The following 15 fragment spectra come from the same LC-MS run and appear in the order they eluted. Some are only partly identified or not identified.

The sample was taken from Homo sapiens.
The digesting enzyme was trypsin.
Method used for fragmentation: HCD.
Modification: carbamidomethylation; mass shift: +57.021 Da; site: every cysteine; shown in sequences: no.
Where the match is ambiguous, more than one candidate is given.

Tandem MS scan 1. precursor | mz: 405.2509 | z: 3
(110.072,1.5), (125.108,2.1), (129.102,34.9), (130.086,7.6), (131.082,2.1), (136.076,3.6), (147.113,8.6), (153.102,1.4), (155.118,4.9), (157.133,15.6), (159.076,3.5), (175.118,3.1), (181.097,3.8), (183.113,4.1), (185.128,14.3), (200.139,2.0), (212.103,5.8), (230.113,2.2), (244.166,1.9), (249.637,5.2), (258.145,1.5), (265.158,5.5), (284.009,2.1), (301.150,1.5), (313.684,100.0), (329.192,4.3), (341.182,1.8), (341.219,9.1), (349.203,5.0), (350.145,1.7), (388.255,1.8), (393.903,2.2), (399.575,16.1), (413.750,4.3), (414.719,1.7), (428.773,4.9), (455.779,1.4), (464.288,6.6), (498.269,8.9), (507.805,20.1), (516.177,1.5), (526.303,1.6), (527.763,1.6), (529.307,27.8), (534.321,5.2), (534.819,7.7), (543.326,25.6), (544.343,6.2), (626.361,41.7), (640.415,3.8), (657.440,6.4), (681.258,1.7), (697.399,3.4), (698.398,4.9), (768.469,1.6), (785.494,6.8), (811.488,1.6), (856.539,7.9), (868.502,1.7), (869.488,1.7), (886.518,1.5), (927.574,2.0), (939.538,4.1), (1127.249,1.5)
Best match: KASAAQLRIQK
Match confidence: very strong
Calculated mass: 1212.7303 Da
Intensity explained: 37%
From protein: NEDD8-conjugating enzyme Ubc12 (UBE2M, P61081)
Residues: 26-36
Neutral mass: 1212.731 Da
What each peak is: y1-H2O 129.102, y10++ 543.326, y9++ 507.805, prec-NH3+++ 399.575, y1 147.113, y7 856.539, y1-NH3 130.086, y6 785.494, y8++ 464.288, y5 657.440, int ASA-H2O 212.103, b10++ 534.321, y7++ 428.773, b8++ 413.750, b2-NH3 183.113, y5-NH3 640.415, int ASA 230.113, b2 200.139, y8 927.574, y3 388.255, b4-NH3 341.182, y6-NH3 768.469, int ASAA 301.150, y2-NH3 258.145, y8-NH3++ 455.779

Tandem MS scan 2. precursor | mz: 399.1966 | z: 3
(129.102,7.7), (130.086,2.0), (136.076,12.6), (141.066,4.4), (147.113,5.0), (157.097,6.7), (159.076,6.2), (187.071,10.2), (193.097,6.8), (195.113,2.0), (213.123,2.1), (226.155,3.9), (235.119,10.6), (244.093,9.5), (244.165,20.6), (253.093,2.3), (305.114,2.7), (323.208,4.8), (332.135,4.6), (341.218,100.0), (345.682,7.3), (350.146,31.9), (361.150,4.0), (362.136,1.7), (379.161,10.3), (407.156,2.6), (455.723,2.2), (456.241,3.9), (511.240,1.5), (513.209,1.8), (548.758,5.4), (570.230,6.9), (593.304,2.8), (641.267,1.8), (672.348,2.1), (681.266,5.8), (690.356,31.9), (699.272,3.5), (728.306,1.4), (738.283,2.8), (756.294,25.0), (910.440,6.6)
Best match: VGQ[Deamidated]GYPHDPPK
Match confidence: very strong
Calculated mass: 1194.5669 Da
Intensity explained: 78%
From protein: NEDD8-conjugating enzyme Ubc12 (UBE2M, P61081)
Residues: 82-92
Neutral mass: 1194.568 Da
What each peak is: y3 341.218, int PHD 350.146, y6 690.356, y2 244.165, imm. Y 136.076, int PH 235.119, int GQ[Deamidated] 187.071, int GQ[Deamidated]G 244.093, a2 129.102, y6++ 345.682, b2 157.097, y8 910.440, int GQ[Deamidated]-CO 159.076, y10++ 548.758, y1 147.113, y3-H2O 323.208, y2-H2O 226.155, y4 456.241, y5 593.304, int GQ[Deamidated]GY 407.156, int HD 253.093, y8++ 455.723, y6-H2O 672.348, y1-NH3 130.086, int PP 195.113, int YPHD 513.209, y9-H2O++ 511.240

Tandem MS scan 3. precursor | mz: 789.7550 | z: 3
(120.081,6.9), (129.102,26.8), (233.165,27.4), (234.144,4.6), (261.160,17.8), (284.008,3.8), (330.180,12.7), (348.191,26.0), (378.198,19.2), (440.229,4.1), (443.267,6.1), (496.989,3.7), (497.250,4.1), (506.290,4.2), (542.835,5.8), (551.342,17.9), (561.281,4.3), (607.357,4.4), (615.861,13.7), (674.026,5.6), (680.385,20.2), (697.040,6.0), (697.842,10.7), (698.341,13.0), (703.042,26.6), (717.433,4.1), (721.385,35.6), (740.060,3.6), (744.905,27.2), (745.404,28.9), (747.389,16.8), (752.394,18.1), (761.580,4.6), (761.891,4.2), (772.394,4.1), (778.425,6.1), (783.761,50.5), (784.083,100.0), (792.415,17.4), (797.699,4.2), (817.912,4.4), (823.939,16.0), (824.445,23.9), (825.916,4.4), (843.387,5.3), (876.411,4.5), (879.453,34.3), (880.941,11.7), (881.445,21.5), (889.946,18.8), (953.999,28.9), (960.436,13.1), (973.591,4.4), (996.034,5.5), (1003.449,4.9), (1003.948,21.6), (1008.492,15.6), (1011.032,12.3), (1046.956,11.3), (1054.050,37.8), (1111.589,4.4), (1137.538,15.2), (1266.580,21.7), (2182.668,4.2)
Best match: LFSLKQQKKEEESAGGTKGSSK
Match confidence: very strong
Calculated mass: 2366.2442 Da
Intensity explained: 77%
From protein: NEDD8-conjugating enzyme Ubc12 (UBE2M, P61081)
Residues: 4-25
Neutral mass: 2366.243 Da
What each peak is: prec-NH3+++ 784.083, y20++ 1054.050, y8 721.385, y10 879.453, y18++ 953.999, b12++ 13C 745.404, a2 233.165, b12++ 744.905, y1-H2O 129.102, y20+++ 703.042, b3 348.191, b14++ 13C 824.445, y13 1266.580, y17-H2O++ 13C 881.445, b11++ 680.385, y4 378.198, y17++ 889.946, b9++ 551.342, b2 261.160, y9 792.415, b14++ 823.939, y11 1008.492, y12 1137.538, b10++ 615.861, y14++ 13C 698.341, b3-H2O 330.180, y17-H2O++ 880.941, y14++ 697.842, imm. F 120.081, b4-H2O 443.267, b9-NH3++ 542.835, y19+++ 674.026, y2 234.144, y16++ 825.916, b8 973.591, b10-NH3++ 607.357, y15++ 761.891, y5 506.290, b6 717.433, y10++ 440.229

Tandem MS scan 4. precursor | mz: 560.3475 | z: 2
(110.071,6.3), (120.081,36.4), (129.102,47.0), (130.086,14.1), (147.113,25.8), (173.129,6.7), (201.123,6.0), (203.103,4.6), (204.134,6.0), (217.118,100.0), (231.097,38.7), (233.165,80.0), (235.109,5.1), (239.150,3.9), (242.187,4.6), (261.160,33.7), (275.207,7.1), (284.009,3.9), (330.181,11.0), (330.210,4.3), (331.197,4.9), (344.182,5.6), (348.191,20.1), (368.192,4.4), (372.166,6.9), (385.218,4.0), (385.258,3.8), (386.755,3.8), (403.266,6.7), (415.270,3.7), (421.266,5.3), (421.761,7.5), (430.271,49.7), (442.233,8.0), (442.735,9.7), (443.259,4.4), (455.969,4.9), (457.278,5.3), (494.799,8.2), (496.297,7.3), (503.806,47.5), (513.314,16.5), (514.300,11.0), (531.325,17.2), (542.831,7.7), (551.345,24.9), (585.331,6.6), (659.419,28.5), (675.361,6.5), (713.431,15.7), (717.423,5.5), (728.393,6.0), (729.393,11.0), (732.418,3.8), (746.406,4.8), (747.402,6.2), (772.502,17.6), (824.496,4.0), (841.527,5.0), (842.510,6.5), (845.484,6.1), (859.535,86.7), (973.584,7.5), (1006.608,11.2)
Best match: LFSLKQQKK
Match confidence: very strong
Calculated mass: 1118.6812 Da
Intensity explained: 70%
From protein: NEDD8-conjugating enzyme Ubc12 (UBE2M, P61081)
Residues: 4-12
Neutral mass: 1118.680 Da
What each peak is: y7 859.535, a2 233.165, y7++ 430.271, y8++ 503.806, y1-H2O 129.102, imm. F 120.081, b2 261.160, y5 659.419, y1 147.113, prec-H2O++ 551.345, b3 348.191, y6 772.502, y4 531.325, y4-H2O 513.314, y1-NH3 130.086, y8 1006.608, y4-NH3 514.300, b3-H2O 330.181, y8-H2O++ 494.799, b8 973.584, y7-NH3++ 421.761, y2 275.207, y3 403.266, int SL-CO 173.129, y7-NH3 842.510, b7 845.484, int SL 201.123, b6 717.423, int SLKQ 457.278, y7-H2O++ 421.266, int FS 235.109, y7-H2O 841.527, int LK 242.187, y5++ 330.210, int KQQ 385.218, y6++ 386.755, y3-H2O 385.258

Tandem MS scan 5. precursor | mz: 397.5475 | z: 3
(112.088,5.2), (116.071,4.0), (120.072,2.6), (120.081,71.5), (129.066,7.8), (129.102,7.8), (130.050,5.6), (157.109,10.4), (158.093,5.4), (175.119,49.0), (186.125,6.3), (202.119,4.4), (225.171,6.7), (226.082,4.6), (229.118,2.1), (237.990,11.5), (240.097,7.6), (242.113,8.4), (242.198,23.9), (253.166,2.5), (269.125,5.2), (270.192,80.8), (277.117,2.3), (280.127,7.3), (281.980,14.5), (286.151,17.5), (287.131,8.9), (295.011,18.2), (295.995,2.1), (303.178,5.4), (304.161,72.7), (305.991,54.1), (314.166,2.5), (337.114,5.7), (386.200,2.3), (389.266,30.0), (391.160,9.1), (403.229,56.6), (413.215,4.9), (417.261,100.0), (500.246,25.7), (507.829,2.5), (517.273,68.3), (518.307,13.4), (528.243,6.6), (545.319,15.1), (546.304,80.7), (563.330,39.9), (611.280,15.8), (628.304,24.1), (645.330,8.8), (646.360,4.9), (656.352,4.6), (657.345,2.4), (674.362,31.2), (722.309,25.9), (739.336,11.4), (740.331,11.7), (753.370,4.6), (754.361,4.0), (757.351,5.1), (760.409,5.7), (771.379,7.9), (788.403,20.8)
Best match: RLFEQNVQ[Deamidated]R
Match confidence: very strong
Calculated mass: 1189.6204 Da
Intensity explained: 71%
From protein: NEDD8-conjugating enzyme Ubc12 (UBE2M, P61081)
Residues: 158-166
Neutral mass: 1189.621 Da
What each peak is: b3 417.261, b2 270.192, b4 546.304, y2 304.161, imm. F 120.081, y4 517.273, y3 403.229, y1 175.119, b5 674.362, a3 389.266, y4-NH3 500.246, y5-NH3 628.304, a2 242.198, b6 788.403, y2-H2O 286.151, a4 518.307, y1-H2O 157.109, y2-NH3 287.131, y5 645.330, b6-NH3 771.379, a6 760.409, y1-NH3 158.093, imm. R-NH3 112.088, y6-NH3 757.351, b5-H2O 656.352, y3++ 202.119, b2-NH3 253.166, y3-NH3 386.200, int FE 277.117, int VQ[Deamidated] 229.118

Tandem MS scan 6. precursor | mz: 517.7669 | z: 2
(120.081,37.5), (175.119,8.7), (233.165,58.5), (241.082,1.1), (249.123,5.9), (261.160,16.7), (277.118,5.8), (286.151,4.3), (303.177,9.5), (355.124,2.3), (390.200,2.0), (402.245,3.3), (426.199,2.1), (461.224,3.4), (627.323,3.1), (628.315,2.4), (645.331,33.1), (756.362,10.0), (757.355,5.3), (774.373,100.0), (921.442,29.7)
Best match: LFEQN[Deamidated]VQR
Match confidence: moderate
Lower-ranked matches: LFEQ[Deamidated]NVQR (very weak)
The site of the modification is ambiguous.
From protein: NEDD8-conjugating enzyme Ubc12 (UBE2M, P61081)
Residues: 159-166
Neutral mass: 1033.519 Da
What each peak is (best match): y6 774.373, a2 233.165, imm. F 120.081, y5 645.331, y7 921.442, b2 261.160, y6-H2O 756.362, y2 303.177, y1 175.119, int FE-CO 249.123, int FE 277.118, y2-NH3 286.151, y7++ 461.224, y3 402.245, b3 390.200

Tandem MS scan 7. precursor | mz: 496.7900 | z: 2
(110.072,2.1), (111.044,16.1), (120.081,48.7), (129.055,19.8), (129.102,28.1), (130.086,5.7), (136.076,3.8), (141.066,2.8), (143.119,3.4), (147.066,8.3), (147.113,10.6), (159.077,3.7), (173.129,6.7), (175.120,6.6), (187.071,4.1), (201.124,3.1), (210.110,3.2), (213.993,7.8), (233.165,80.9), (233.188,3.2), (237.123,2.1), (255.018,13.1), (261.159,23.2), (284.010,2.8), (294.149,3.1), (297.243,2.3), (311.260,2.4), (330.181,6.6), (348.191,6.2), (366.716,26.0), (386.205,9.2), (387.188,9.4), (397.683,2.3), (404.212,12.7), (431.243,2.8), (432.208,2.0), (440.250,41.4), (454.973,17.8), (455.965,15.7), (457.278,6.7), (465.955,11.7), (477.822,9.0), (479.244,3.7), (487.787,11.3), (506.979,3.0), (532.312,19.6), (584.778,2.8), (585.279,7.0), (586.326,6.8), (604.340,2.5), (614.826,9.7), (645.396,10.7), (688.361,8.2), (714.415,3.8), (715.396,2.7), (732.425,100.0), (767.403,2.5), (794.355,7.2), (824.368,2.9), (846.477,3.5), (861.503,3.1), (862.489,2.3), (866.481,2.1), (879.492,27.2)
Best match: LFSLKQQ[Deamidated]K
Match confidence: strong
Lower-ranked matches: LFSLKQ[Deamidated]QK (very weak)
The site of the modification is ambiguous.
Calculated mass: 991.5702 Da
Intensity explained: 69%
From protein: NEDD8-conjugating enzyme Ubc12 (UBE2M, P61081)
Residues: 4-11
Neutral mass: 991.565 Da
What each peak is (best match): y6 732.425, a2 233.165, imm. F 120.081, y7++ 440.250, y1-H2O 129.102, y7 879.492, y6++ 366.716, b2 261.159, y4 532.312, y3 404.212, prec-H2O++ 487.787, y5 645.396, y1 147.113, y3-NH3 387.188, y3-H2O 386.205, int SLKQ 457.278, int SL-CO 173.129, b3-H2O 330.181, b3 348.191, y1-NH3 130.086, y6-H2O 714.415, b7 846.477, int SL 201.124, y7-H2O++ 431.243, y6-NH3 715.396

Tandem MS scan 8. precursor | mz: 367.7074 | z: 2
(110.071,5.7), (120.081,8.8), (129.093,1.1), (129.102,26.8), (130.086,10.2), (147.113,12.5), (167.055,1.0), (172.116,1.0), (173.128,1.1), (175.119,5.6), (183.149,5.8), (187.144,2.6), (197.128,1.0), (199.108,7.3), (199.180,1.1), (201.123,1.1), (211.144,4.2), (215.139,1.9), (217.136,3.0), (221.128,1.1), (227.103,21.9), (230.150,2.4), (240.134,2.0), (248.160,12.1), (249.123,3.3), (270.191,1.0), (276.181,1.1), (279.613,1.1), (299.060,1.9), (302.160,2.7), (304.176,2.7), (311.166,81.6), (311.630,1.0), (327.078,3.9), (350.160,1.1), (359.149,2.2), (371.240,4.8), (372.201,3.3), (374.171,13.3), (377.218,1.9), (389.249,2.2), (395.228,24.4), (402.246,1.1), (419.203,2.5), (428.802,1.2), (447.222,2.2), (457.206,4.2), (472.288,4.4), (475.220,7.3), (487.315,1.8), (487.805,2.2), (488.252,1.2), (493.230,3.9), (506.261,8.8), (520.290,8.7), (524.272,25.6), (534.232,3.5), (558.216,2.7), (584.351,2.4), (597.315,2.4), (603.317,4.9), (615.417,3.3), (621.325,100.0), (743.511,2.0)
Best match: LPEFTK
Match confidence: very strong
Calculated mass: 733.4010 Da
Intensity explained: 79%
Neutral mass: 733.400 Da
What each peak is: y5 621.325, y5++ 311.166, y1-H2O 129.102, y4 524.272, y3 395.228, int PE 227.103, int PEF 374.171, y1 147.113, y2 248.160, y1-NH3 130.086, imm. F 120.081, y4-H2O 506.261, int PEFT 475.220, int PE-CO 199.108, a2 183.149, y5-H2O 603.317, b2 211.144, int FT 249.123, y5-H2O++ 302.160, y2-H2O 230.150, y3-H2O 377.218, int FT-CO 221.128

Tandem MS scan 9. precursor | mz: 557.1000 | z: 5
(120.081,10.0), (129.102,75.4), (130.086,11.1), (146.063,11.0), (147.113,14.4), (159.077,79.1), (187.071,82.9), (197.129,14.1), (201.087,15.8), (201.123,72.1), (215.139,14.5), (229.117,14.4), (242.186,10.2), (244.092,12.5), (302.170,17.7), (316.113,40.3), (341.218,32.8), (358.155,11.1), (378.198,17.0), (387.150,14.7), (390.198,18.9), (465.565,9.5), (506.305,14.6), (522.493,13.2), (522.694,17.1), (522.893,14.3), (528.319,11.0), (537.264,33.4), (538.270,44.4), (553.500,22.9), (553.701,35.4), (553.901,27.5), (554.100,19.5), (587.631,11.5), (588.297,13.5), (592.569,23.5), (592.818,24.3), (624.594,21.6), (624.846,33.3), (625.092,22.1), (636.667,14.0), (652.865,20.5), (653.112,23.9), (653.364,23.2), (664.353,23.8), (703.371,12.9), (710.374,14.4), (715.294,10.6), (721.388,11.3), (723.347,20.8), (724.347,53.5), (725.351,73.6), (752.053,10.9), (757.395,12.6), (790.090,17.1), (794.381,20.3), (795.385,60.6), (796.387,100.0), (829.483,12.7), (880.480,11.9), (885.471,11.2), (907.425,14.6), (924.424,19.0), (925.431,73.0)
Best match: [Acetyl]-MIKLFSLKQQKKEEESAGGTKGSSK
Match confidence: strong
Calculated mass: 2780.4742 Da
Intensity explained: 22%
From protein: NEDD8-conjugating enzyme Ubc12 (UBE2M, P61081)
Residues: 1-25
Neutral mass: 2780.464 Da
What each peak is: y1-H2O 129.102, prec-NH3^5 553.701, prec-NH3^5 13C 553.901, y7 664.353, prec-H2O^5 553.500, prec-NH3^5 13C2 554.100, y24^5 13C 522.694, y4 378.198, y1 147.113, y24^5 13C2 522.893, y24^5 522.493, y8-H2O 703.371, y8 721.388, y1-NH3 130.086, a1 146.063, b4 528.319, y21+++ 752.053, imm. F 120.081, y14+++ 465.565

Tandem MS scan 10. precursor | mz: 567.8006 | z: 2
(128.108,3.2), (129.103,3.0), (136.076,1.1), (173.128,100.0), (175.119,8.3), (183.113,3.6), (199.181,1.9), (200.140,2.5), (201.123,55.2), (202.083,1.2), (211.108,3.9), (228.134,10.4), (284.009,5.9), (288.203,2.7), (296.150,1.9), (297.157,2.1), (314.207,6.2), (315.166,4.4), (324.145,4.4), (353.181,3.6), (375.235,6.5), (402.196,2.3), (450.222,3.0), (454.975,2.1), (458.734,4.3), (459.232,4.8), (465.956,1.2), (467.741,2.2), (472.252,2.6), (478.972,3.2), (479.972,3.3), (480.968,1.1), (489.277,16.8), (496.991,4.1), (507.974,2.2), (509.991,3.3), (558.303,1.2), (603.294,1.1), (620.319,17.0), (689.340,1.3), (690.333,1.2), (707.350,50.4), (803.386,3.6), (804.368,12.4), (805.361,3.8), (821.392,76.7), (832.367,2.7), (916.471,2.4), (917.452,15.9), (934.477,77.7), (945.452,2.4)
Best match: SILNSMNSLR
Match confidence: very strong
Calculated mass: 1133.5863 Da
Intensity explained: 89%
From protein: Kelch-like protein 12 (KLHL12, Q53G59)
Residues: 18-27
Neutral mass: 1133.587 Da
What each peak is: a2 173.128, y8 934.477, y7 821.392, b2 201.123, y6 707.350, y5 620.319, y4 489.277, y8-NH3 917.452, y7-NH3 804.368, int LN 228.134, y1 175.119, y3 375.235, b3 314.207, y8-NH3++ 459.232, int LNS 315.166, y8-H2O++ 458.734, b2-H2O 183.113, y7-H2O 803.386, y2 288.203, y4-NH3 472.252, int LN-CO 200.140, y8-H2O 916.471, y7-H2O++ 402.196, y8++ 467.741, int LNS-H2O 297.157, y6-H2O 689.340, int NS 202.083, y5-NH3 603.294

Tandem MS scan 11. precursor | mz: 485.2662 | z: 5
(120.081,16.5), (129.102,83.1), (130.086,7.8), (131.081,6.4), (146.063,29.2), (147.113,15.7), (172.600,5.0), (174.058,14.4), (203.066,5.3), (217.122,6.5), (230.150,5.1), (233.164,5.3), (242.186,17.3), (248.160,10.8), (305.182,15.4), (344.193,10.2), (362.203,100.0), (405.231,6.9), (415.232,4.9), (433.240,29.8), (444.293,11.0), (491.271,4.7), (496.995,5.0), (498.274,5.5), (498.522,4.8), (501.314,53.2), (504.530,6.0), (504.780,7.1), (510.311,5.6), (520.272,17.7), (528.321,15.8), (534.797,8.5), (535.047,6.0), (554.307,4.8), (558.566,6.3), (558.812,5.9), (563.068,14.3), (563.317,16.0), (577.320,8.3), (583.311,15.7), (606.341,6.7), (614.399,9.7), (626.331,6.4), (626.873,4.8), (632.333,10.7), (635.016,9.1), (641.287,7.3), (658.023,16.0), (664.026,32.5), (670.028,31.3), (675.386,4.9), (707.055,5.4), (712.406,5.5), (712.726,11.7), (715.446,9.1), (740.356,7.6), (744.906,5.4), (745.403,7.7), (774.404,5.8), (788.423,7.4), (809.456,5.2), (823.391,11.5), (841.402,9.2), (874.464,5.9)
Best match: [Acetyl]-MIKLFSLKQQKKEEESAGGTK
Match confidence: very strong
Calculated mass: 2421.2937 Da
Intensity explained: 63%
From protein: NEDD8-conjugating enzyme Ubc12 (UBE2M, P61081)
Residues: 1-21
Neutral mass: 2421.295 Da
What each peak is: y4 362.203, y1-H2O 129.102, b16+++ 664.026, y18+++ 670.028, y5 433.240, a1 146.063, y6 520.272, int IK 242.186, imm. F 120.081, b4 528.321, y16+++ 583.311, y1 147.113, y3 305.182, b1 174.058, y19+++ 712.726, y2 248.160, y17+++ 632.333, y4-H2O 344.193, b15+++ 635.016, y1-NH3 130.086, y5++ 217.122, y16++ 874.464, y14++ 774.404, b4-H2O 510.311, y2-H2O 230.150, y4-H2O++ 172.600, b3 415.232, b5 675.386

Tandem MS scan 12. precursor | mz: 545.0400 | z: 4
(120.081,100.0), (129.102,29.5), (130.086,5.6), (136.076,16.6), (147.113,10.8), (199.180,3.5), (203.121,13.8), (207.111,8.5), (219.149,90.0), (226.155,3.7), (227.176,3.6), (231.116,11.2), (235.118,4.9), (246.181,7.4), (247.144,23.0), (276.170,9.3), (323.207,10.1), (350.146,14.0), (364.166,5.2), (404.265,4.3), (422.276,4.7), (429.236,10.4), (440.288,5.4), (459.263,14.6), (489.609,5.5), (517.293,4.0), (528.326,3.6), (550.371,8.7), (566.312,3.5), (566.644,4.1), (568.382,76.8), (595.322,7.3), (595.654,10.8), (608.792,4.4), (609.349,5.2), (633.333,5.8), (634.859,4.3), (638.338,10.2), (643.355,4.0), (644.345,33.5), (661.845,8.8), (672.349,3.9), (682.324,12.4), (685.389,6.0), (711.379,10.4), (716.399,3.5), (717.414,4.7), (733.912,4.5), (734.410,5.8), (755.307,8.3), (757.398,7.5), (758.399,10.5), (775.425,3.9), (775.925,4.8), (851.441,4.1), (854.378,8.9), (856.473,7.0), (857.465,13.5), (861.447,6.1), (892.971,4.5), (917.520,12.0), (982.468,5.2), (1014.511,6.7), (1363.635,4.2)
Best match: FVFSFKVGQGYPHDPPKVK
Match confidence: strong
Calculated mass: 2176.1469 Da
Intensity explained: 69%
From protein: NEDD8-conjugating enzyme Ubc12 (UBE2M, P61081)
Residues: 76-94
Neutral mass: 2176.131 Da
What each peak is: imm. F 120.081, a2 219.149, y5 568.382, y17+++ 644.345, y1-H2O 129.102, b2 247.144, imm. Y 136.076, y8++ 459.263, int PHD 350.146, y8 917.520, y16+++ 13C 595.654, y1 147.113, y13++ 711.379, int PPK 323.207, int FK 276.170, y12++ 661.845, y2 246.181, y16+++ 595.322, y11++ 633.333, y1-NH3 130.086, int PH 235.118, y14++ 13C 775.925, int PPKV 422.276, y15+++ 13C 566.644, y14+++ 517.293, int PHDPPK 672.349, y14++ 775.425, int PK 226.155, y15+++ 566.312

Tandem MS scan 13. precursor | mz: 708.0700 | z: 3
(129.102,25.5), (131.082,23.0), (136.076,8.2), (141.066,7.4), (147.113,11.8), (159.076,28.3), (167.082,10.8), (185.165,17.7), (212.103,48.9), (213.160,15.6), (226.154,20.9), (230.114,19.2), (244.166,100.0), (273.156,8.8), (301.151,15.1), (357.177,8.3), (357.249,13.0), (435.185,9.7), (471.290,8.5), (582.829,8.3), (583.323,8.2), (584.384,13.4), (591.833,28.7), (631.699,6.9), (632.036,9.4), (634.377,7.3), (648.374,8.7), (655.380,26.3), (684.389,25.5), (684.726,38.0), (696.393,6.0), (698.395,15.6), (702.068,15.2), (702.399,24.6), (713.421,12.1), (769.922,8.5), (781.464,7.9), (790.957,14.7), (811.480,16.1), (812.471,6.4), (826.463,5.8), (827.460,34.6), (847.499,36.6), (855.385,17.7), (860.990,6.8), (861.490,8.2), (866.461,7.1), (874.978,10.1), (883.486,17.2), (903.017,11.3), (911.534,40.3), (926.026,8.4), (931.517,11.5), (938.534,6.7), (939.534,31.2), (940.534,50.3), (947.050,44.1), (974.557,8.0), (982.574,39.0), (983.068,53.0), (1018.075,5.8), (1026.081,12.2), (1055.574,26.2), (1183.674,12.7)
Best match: ASAAQLRIQKDINELNLPK
Match confidence: very strong
Calculated mass: 2121.1906 Da
Intensity explained: 88%
From protein: NEDD8-conjugating enzyme Ubc12 (UBE2M, P61081)
Residues: 27-45
Neutral mass: 2121.188 Da
What each peak is: y2 244.166, y17++ 13C 983.068, y8 940.534, b3-H2O 212.103, y16++ 947.050, y15++ 911.534, y17++ 982.574, y18+++ 13C 684.726, y14++ 847.499, y7 827.460, b9 939.534, b11++ 591.833, b2 159.076, y17+++ 655.380, y9 1055.574, y1-H2O 129.102, y18+++ 684.389, prec-NH3+++ 702.399, a2 131.082, y2-H2O 226.154, b3 230.114, b16++ 883.486, b8 811.480, b7 698.395, prec-H2O+++ 702.068, b4 301.151, y13++ 790.957, y5 584.384, y3 357.249, y10 1183.674, y18++ 1026.081, y6 713.421, y1 147.113, b17-NH3++ 931.517, y15-NH3++ 903.017, b16-NH3++ 874.978, y16+++ 13C 632.036, a4 273.156, b12++ 648.374, y4 471.290, b14++ 769.922, int INE 357.177, b11-H2O++ 582.829, b11-NH3++ 583.323, b2-H2O 141.066, y16+++ 631.699, y16-NH3++ 938.534, y6-NH3 696.393, b15++ 826.463

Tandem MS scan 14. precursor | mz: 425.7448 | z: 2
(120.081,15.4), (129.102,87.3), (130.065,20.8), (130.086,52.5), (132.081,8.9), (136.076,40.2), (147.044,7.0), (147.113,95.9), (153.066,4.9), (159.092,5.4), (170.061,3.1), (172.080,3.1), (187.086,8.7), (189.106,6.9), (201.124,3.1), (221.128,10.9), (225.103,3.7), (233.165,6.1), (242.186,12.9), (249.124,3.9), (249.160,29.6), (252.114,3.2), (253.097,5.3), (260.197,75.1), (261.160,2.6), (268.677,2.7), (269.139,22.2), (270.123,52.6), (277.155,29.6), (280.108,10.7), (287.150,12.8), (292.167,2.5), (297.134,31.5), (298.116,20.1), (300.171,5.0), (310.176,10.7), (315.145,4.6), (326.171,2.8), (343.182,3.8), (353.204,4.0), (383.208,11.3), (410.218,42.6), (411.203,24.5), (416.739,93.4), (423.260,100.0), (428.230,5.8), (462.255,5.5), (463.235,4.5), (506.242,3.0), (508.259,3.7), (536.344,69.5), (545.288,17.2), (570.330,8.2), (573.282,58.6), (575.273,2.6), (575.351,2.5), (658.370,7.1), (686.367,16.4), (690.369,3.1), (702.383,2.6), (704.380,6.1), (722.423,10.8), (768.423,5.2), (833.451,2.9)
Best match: QWLYLK
Match confidence: very strong
Calculated mass: 849.4749 Da
Intensity explained: 76%
From protein: Kelch-like protein 42 (KLHL42, Q9P2K6)
Residues: 427-432
Neutral mass: 849.475 Da
What each peak is: y3 423.260, y1 147.113, prec-H2O++ 416.739, y1-H2O 129.102, y2 260.197, y4 536.344, b4-H2O 573.282, y1-NH3 130.086, b3-H2O 410.218, imm. Y 136.076, b2-H2O 297.134, int LY-CO 249.160, int LY 277.155, b3-NH3 411.203, b2-NH3 298.116, b5-H2O 686.367, y2-H2O 242.186, a2 287.150, y5 722.423, b5 704.380, b3 428.230, imm. W 159.092, int WL 300.171, b2 315.145, int WLY 463.235, y5-NH3++ 353.204, y4++ 268.677

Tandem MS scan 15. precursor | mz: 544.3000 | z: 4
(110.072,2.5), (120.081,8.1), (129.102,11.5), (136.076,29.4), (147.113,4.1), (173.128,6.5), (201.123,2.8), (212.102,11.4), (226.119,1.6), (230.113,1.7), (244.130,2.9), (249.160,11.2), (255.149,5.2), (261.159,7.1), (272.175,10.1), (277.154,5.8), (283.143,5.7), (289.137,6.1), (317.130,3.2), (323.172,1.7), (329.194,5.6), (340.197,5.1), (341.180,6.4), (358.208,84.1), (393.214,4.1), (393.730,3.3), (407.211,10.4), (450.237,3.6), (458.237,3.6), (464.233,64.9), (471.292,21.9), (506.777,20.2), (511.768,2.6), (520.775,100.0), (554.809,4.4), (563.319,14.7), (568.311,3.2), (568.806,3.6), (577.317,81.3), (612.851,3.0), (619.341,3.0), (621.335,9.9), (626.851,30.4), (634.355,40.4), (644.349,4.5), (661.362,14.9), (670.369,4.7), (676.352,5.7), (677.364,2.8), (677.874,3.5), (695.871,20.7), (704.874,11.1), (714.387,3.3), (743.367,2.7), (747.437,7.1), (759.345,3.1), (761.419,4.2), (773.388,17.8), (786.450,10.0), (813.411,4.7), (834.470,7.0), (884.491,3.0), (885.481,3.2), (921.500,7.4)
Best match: RFPAFGHNLLVSSLYLPNK isolated at M+1
Match confidence: strong
Calculated mass: 2172.1844 Da
Intensity explained: 77%
From protein: Kelch-like protein 42 (KLHL42, Q9P2K6)
Residues: 484-502
Neutral mass: 2173.171 Da (M+1 peak)
What each peak is: b9++ 520.775, y3 358.208, b10++ 577.317, b8++ 464.233, y5 634.355, b11++ 626.851, imm. Y 136.076, y4 471.292, b12-H2O++ 661.362, y1-H2O 129.102, int PN 212.102, int LY-CO 249.160, b13-H2O++ 704.874, b7++ 407.211, imm. F 120.081, y8 921.500, y2 261.159, y6 747.437, y7 834.470, int SL-CO 173.128, y3-NH3 341.180, int LY 277.154, b6 676.352, y3-H2O 340.197, b7 813.411, b12++ 670.369, b14-H2O++ 761.419, y1 147.113, b10-NH3++ 568.806, b15+++ 568.311, b5 619.341, y2-NH3 244.130, int SL 201.123, b9-H2O++ 511.768, imm. H 110.072